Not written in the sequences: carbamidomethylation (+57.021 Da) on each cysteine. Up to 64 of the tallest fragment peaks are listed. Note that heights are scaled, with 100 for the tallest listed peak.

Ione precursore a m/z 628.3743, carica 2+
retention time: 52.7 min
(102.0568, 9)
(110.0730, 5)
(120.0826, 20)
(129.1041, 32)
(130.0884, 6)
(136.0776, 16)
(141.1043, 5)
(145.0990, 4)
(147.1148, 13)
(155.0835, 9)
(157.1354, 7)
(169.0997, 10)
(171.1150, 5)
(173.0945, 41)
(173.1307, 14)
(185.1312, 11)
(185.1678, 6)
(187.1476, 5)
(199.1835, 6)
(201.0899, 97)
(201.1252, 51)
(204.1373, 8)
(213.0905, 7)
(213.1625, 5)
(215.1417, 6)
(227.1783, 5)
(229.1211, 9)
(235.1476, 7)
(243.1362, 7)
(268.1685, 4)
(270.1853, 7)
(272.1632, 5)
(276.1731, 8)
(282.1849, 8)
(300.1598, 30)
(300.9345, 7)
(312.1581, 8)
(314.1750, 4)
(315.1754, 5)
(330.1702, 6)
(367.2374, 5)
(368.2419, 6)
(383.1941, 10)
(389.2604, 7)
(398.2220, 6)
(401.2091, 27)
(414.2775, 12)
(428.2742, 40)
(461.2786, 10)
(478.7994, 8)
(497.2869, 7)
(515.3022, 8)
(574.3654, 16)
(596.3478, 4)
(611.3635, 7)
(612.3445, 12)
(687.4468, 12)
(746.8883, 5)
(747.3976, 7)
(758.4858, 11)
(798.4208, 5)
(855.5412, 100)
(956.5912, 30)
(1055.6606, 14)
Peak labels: 147.11 is y(1)+ +K | 461.28 is y(4)+ +NSL | 574.37 is y(5)+ +L | 687.45 is y(6)+ +I | 758.49 is y(7)+ +A | 855.54 is y(8)+ +P | 428.27 is y(8)++ | 956.59 is y(9)+ +T | 478.80 is y(9)++ | 1055.66 is y(10)+ +V | 201.09 is b(2)+ +AE | 300.16 is b(3)+ +V | 401.21 is b(4)+ +T | 129.10 is y(1)-H2O+ | 130.09 is y(1)-NH3+ | 383.19 is b(4)-H2O+ | 173.09 is a(2)+ | 272.16 is a(3)+ | 141.10 is int(PA-CO) | 157.14 is int(AI-CO) | 169.10 is int(PA) | 173.13 is int(VT-CO) | 185.13 is int(AI) | 199.18 is int(IL-CO) | 201.13 is int(VT) | 227.18 is int(IL) | 229.12 is int(EV) | 282.18 is int(PAI) | 312.16 is int(EVT-H2O) | 330.17 is int(EVT) | 596.35 is int(PAILNS) | 102.06 is immonium E
Best hit: AEVTPAILNSLK (0.99)
Modifications: none | Formula: C56H98N14O18 | Calculated mass: 1254.7184 Da | Precursor error: +12.5 ppm | Intensity explained: 74% | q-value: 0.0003 | Protein: Polysaccharide deacetylase family protein (RAK27_09455, A0AAW9K3U6) | Species: Carnobacterium maltaromaticum | Order not shown by the fragments: A1-E2, N9-L11

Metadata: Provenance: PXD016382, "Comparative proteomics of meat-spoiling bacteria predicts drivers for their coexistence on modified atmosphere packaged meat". Sample details: material: bacterial cells; medium: meat simulation medium; time: exponential growth phase. The sample was digested using trypsin. Precursors were fragmented using HCD; instrument: Q Exactive HF-X.